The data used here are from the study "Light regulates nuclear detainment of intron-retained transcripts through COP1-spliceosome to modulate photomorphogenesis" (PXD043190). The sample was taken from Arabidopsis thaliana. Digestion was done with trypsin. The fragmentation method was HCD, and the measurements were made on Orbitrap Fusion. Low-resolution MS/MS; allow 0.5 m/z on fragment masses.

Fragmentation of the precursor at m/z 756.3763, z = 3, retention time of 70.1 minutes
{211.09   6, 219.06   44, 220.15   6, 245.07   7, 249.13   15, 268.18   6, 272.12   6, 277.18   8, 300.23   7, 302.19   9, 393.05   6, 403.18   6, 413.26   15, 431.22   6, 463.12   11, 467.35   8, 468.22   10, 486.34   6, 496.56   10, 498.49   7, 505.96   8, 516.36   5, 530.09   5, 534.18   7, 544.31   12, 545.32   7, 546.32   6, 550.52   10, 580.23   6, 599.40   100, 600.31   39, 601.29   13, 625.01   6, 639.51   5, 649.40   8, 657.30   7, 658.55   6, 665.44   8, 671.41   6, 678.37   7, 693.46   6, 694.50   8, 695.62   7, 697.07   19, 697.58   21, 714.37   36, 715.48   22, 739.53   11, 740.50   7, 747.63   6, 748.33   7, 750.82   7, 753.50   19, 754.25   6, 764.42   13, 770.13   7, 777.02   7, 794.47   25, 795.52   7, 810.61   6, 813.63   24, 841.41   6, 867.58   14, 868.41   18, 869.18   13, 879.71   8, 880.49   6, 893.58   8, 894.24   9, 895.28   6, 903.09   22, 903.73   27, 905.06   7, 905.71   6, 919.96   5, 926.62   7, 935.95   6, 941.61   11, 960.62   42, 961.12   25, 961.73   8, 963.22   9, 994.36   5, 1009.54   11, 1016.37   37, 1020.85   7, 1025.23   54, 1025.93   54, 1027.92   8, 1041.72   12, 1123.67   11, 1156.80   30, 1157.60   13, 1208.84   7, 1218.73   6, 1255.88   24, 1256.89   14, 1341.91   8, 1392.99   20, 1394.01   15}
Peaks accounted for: 599.40 is y5, 714.37 is y6 +D, 813.63 is y7 +V, 926.62 is y8 +I, 1041.72 is y9 +D, 1156.80 is y10 +D, 1255.88 is y11 +V, 1392.99 is y12 +H, 697.07 is y12^2, 753.50 is y13^2 +I, 867.58 is y15^2 +DI, 903.09 is y16^2 +A, 960.62 is y17^2 +D, 1025.23 is y18^2 +E, 219.06 is b2 +AF, 649.40 is b6, 1341.91 is b12, 671.41 is b12^2, 894.24 is y16-H2O^2, 1016.37 is y18-H2O^2, 516.36 is b5-H2O, 600.31 is y5 13C, 715.48 is y6 13C, 1157.60 is y10 13C, 1256.89 is y11 13C, 1394.01 is y12 13C
Best candidate: AFEDADIIHVDDIVDPVRDL [high, 99%]
Modifications: none
Calculated mass: 2266.1117 Da
Mass error: -2.1 ppm
Intensity explained: 48%
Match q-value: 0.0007
Protein match: Obg-like ATPase 1 (YchF1, Q9SA73)
Species: Arabidopsis thaliana
Residues whose order the peaks leave open: A1-F2, P16-L20